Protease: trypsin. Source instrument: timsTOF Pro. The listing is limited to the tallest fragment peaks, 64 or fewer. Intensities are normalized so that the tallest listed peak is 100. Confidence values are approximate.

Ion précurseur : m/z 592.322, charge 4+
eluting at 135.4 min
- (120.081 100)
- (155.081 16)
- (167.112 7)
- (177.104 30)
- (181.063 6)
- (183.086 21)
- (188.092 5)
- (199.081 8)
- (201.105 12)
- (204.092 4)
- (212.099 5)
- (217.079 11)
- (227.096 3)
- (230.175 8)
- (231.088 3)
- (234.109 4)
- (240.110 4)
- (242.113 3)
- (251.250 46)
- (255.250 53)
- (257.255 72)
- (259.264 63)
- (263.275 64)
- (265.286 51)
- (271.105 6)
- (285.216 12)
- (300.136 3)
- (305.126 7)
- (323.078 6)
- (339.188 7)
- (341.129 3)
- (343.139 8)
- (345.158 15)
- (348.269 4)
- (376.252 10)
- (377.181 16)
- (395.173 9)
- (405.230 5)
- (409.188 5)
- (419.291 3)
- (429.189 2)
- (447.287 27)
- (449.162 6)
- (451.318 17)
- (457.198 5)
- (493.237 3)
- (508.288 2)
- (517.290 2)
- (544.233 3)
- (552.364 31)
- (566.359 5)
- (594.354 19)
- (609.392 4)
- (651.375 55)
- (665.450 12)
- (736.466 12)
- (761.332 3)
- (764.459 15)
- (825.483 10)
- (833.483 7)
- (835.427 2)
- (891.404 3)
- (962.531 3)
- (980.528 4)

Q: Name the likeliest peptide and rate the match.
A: (tmtpro)-AAFGLSEAGFNTAC(cam)LTK(tmtpro)
Chance of being right: 0.99
Lower-ranked matches: -

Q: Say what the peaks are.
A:
120.081: imm(F)
651.375: b4
552.364: y2
447.287: b2
594.354: b3
451.318: y1
345.158: int. AC(cam)L
764.459: b5
736.466: a5
665.450: y3
376.252: b1
825.483: y4
833.483: b6-H2O
566.359: a3
980.528: b7
962.531: b7-H2O
419.291: a2

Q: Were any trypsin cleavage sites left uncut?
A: Missed sites: 0.

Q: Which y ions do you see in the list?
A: y1, y2, y3 and y4.

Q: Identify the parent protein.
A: Succinate dehydrogenase [ubiquinone] flavoprotein subunit, mitochondrial (Sdha, A0A3L7I877), residues 76 to 92 (not unique: other genes encoding it, 1).